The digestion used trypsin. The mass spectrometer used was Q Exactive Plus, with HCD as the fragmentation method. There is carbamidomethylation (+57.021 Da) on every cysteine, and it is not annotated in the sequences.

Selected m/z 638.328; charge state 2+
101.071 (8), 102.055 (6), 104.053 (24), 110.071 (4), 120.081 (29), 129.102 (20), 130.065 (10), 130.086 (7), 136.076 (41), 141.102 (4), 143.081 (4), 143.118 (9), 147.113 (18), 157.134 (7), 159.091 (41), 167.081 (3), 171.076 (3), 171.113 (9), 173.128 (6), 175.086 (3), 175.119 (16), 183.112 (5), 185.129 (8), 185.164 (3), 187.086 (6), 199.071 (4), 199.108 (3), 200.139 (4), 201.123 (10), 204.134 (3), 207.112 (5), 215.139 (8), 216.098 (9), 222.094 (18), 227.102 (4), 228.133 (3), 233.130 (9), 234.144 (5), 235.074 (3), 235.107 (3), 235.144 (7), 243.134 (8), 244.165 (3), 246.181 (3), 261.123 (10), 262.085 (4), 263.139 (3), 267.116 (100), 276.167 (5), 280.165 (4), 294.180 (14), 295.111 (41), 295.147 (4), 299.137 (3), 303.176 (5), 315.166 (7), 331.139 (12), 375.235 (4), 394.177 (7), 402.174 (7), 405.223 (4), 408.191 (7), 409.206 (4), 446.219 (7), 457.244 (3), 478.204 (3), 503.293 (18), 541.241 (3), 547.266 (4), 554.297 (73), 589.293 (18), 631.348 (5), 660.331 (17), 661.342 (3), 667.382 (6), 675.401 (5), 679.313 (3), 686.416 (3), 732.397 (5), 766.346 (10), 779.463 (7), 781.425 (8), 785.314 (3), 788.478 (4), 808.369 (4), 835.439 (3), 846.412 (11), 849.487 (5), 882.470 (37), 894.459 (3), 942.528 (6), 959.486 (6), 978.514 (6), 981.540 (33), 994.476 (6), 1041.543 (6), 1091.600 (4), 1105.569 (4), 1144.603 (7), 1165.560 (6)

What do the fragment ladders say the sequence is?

Precursor (2+) at m/z 638.328: neutral mass 1274.641 Da.

The y series is read from the C-terminus and starts from water plus a proton (19.018):
y1 147.113: +128.095 = K
y2 294.180: +147.067 = F
y3 457.244: +163.064 = Y
y4 554.297: +97.053 = P
y5 667.382: +113.085 = L/I
y6 781.425: +114.043 = N
y7 882.470: +101.045 = T
y8 981.540: +99.070 = V
y9 1144.603: +163.063 = Y
Going from the last y ion to the whole peptide (MH+): 131.05 = M

b ladder (N-terminus first), start = proton (1.007):
b2 295.111: +294.104 = tentatively F + M(+15.99), or M + Y, order unknown
b3 394.177: +99.066 = V

The peptide in the match is MYVTNIPYFK, at 1274.637 Da by calculation. Telling L from I takes more than these masses.

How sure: 99%
Assigned peaks:
267.116 → a2+
554.297 → y4+
136.076 → immonium Y
295.111 → b2+
882.470 → y7+
981.540 → y8+
120.081 → immonium F
104.053 → immonium M
129.102 → y1-H2O+
147.113 → y1+
294.180 → y2+
261.123 → int. PY
201.123 → int. VT
233.130 → int. PY-CO
216.098 → int. TN
781.425 → y6+
1144.603 → y9+
130.086 → y1-NH3+
235.144 → int. YV-CO
408.191 → int. PYF
394.177 → b3+
315.166 → int. VTN
173.128 → int. VT-CO
667.382 → y5+
183.112 → int. VT-H2O
200.139 → int. NI-CO
457.244 → y3+
263.139 → int. YV
228.133 → int. NI